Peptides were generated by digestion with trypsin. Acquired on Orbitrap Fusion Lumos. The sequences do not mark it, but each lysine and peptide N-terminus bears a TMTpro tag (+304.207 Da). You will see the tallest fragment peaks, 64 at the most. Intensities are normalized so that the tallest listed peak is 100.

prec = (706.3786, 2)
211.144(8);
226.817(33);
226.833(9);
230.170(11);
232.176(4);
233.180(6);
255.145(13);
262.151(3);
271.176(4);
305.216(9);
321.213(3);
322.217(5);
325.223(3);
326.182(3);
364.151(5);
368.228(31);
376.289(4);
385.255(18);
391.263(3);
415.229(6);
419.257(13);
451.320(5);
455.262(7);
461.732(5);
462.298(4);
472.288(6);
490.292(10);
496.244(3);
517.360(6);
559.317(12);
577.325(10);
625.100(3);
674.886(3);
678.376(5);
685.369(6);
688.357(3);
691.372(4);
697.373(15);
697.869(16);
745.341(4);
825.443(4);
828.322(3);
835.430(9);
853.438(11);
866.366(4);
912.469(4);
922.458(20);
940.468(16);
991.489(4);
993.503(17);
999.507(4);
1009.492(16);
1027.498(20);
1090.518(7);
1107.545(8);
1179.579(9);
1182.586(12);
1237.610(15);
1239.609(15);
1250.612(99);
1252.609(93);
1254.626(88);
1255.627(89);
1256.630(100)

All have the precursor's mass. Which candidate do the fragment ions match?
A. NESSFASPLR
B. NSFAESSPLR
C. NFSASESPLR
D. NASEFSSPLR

(D)

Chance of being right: 0.99
Fragment assignments: 368.228: y3-NH3+, 1027.498: b7+, 922.458: y8+, 385.255: y3+, 993.503: y9+, 1009.492: b7-H2O+, 697.869: p-NH3++, 940.468: b6+, 697.373: p-H2O++, 419.257: b1+, 559.317: y5+, 853.438: b5+, 577.325: b3+, 490.292: b2+, 835.430: y7+, 305.216: whole tag, 455.262: y4-NH3+, 472.288: y4+, 364.151: SEF internal, 461.732: y8++, 825.443: a5+, 271.176: y2-NH3+, 999.507: a7+, 912.469: a6+, 462.298: a2+, 688.357: b4-H2O+, 391.263: a1+